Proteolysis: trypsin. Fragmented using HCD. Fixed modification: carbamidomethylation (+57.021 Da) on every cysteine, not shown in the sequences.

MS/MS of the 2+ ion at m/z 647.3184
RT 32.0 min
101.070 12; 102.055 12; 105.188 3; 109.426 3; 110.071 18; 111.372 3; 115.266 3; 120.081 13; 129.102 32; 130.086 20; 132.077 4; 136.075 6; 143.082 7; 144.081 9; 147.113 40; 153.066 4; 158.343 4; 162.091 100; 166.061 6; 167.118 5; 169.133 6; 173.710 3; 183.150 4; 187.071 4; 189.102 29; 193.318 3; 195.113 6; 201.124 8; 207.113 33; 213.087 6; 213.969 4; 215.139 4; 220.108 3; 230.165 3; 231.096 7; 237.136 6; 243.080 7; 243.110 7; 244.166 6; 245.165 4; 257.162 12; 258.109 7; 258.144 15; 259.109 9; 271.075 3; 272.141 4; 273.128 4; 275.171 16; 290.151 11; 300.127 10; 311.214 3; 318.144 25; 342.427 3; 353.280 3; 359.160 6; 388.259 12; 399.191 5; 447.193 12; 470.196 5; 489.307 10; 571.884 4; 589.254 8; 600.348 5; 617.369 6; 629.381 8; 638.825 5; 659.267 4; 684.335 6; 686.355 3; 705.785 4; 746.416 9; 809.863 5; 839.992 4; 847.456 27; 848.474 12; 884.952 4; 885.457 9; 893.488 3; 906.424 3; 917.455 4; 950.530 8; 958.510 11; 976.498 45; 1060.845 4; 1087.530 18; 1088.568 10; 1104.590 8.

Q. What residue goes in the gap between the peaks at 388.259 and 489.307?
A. With a residue mass of 101.048, threonine (T) matches the gap of 101.048.

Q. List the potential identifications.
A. (+42.01)-FQETEQTIQK (99%)

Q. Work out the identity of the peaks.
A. Imm-Q = 101.07, Imm-E = 102.06, Imm-F = 120.08, y1-H2O = 129.10, y1-NH3 = 130.09, y1 = 147.11, a1 = 162.09, int. TI = 215.14, y2-H2O = 257.16, int. QE = 258.11, y2-NH3 = 258.14, y2 = 275.17, a2 = 290.15, b2 = 318.14, int. QET = 359.16, y3 = 388.26, b3 = 447.19, y4 = 489.31, y5-NH3 = 600.35, y5 = 617.37, b5-H2O = 659.27, y6 = 746.42, y7 = 847.46, y8 = 976.50, y9-NH3 = 1087.53

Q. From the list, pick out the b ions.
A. b2 and b3.

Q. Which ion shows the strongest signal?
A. mz=162.091; ion=a1; description=the first residue (F), charge 1+, minus CO